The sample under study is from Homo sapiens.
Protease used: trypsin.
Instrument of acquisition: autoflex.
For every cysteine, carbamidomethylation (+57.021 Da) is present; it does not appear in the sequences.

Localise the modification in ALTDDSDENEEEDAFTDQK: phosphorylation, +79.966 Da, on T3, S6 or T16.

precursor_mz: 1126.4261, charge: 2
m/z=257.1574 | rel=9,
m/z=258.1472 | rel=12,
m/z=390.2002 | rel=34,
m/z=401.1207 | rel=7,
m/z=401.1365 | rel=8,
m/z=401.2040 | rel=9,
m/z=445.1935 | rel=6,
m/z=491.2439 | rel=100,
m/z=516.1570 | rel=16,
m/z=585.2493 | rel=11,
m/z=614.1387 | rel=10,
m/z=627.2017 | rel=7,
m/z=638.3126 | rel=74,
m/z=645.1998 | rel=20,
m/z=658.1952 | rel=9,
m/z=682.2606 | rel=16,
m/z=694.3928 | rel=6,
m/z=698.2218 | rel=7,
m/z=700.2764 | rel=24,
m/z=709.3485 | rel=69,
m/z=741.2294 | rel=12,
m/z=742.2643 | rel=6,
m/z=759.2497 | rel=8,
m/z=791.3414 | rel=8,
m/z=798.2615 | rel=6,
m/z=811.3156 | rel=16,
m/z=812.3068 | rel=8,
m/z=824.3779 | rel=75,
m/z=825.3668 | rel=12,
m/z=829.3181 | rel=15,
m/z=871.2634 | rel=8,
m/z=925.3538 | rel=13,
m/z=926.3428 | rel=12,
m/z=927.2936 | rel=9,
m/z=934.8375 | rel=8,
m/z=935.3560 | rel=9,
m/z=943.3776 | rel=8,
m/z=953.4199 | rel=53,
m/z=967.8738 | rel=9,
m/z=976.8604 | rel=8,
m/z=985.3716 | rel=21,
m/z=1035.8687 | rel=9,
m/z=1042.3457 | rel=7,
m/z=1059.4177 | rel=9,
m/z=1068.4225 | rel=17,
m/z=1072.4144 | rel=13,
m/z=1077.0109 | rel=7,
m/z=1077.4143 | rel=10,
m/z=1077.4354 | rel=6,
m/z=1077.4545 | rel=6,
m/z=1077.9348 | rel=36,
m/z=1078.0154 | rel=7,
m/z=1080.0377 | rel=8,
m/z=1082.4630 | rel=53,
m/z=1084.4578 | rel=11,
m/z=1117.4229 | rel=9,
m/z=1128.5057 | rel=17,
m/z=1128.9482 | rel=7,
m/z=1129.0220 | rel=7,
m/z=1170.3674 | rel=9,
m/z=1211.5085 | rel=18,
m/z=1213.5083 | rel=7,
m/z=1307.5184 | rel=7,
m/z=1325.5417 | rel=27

Answer: S6 (ALTDDS[+79.9663]DENEEEDAFTDQK). Modification at S6 explains b(4) at 401.2040 and y(15)++ at 926.3428; modification at T3 does not. Placement on S6 fits y(4) at 491.2439, y(5) at 638.3126 and y(7) at 824.3779; placement on T16 does not.

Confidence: 0.95
Peak identities:
390.2002  y(3)
491.2439  y(4)
638.3126  y(5)
709.3485  y(6)
824.3779  y(7)
953.4199  y(8)
1082.4630  y(9)
1211.5085  y(10)
1325.5417  y(11)
926.3428  y(15)++
401.2040  b(4)
798.2615  b(7)
927.2936  b(8)
1170.3674  b(10)
258.1472  y(2)-NH3
1307.5184  y(11)-H2O
934.8375  y(16)-H3PO4++
985.3716  y(17)-H3PO4++
585.2493  b(6)-H3PO4
700.2764  b(7)-H3PO4
829.3181  b(8)-H3PO4
943.3776  b(9)-H3PO4
1072.4144  b(10)-H3PO4
1077.4354  prec-H3PO4++
1117.4229  prec-H2O++
445.1935  internal-LTDD